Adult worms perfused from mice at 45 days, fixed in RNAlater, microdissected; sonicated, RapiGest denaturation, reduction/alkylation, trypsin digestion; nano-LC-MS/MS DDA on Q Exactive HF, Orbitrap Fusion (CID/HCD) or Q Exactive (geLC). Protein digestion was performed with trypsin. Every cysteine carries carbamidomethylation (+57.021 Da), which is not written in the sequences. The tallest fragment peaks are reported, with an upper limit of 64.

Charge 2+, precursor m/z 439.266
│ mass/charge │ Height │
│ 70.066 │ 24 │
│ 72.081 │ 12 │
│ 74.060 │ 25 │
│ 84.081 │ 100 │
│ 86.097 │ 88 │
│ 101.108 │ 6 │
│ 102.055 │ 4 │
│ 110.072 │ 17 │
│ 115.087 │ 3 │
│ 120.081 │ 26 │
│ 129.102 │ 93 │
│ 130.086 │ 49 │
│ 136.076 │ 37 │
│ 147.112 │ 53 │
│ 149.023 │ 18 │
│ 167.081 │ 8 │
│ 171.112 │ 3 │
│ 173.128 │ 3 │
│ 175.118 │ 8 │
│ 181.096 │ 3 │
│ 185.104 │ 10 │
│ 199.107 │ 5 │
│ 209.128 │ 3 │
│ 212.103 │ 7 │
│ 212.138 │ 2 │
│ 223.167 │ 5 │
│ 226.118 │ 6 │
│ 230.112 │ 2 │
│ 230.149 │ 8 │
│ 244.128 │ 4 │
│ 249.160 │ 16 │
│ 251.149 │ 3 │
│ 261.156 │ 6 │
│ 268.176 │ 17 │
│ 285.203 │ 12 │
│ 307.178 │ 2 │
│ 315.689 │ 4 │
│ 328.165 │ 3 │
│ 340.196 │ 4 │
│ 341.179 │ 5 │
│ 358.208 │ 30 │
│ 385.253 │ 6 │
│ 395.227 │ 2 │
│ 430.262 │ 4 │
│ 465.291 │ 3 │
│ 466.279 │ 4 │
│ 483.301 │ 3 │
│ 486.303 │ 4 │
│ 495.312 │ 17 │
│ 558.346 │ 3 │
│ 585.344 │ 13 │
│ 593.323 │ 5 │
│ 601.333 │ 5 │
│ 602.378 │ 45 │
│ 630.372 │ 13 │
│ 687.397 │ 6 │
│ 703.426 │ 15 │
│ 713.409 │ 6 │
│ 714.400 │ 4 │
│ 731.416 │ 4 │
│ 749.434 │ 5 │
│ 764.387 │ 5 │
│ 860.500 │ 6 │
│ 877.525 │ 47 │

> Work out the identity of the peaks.
147.112 -> y1 +K, 395.227 -> y3 +FT, 593.323 -> y5 +PT, 749.434 -> y6 +R, 285.203 -> b2 +KR, 483.301 -> b4 +PT, 630.372 -> b5 +F, 315.689 -> b5(2+), 731.416 -> b6 +T, 129.102 -> y1-H2O, 130.086 -> y1-NH3, 230.149 -> y2-H2O, 268.176 -> b2-NH3, 465.291 -> b4-H2O, 466.279 -> b4-NH3, 307.178 -> b5-NH3(2+), 713.409 -> b6-H2O, 714.400 -> b6-NH3, 101.108 -> a1, 602.378 -> a5, 703.426 -> a6, 430.262 -> precursor-H2O(2+), 877.525 -> precursor, 70.066 -> immonium P, 74.060 -> immonium T, 84.081 -> immonium K-NH3, 120.081 -> immonium F

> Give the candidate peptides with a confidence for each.
* KRPTFTK (prob. 0.99)

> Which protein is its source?
Uridylate-specific endoribonuclease (A0A5K4F6U3), residues 90 to 96.

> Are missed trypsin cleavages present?
missed=1; after K1.

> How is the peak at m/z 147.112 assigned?
The annotation at m/z 147.112 is y1, which stands for the last residue (K), charge 1+.

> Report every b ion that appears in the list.
b2, b4, b5 and b6.